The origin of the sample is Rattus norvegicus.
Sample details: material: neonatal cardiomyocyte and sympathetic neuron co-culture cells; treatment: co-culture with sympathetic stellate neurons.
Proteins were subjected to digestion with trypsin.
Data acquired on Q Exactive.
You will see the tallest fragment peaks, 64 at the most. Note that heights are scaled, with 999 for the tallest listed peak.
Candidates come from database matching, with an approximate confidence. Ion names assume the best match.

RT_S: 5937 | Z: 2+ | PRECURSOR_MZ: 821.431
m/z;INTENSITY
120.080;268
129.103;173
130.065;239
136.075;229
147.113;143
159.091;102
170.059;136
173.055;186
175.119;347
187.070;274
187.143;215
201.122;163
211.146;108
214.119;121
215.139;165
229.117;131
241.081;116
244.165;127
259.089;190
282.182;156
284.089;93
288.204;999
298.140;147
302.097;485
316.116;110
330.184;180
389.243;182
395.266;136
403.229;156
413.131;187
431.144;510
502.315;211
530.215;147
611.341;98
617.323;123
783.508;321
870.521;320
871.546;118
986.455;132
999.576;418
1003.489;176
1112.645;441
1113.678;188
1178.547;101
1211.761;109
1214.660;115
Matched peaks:
m/z 147.113: y1 +K
m/z 389.243: y3 +LE
m/z 502.315: y4 +L
m/z 783.508: y7 +PAL
m/z 870.521: y8 +S
m/z 999.576: y9 +E
m/z 1112.645: y10 +L
m/z 173.055: b2 +DG
m/z 302.097: b3 +E
m/z 431.144: b4 +E
m/z 530.215: b5 +V
m/z 129.103: y1-H2O
m/z 284.089: b3-H2O
m/z 413.131: b4-H2O
m/z 282.182: int PAL
m/z 316.116: int GEE
m/z 395.266: int PALL
Interpretation: DGEEVLESPALLLEK
Assignment confidence: 99%
Modified residues: none; Calculated monoisotopic mass: 1640.8509 Da; Backbone bonds with an ion: 10 of 14; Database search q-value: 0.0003; Measured neutral mass: 1640.847 Da; Order not fixed by the main ion series: D1-G2, P9-L11, L13-E14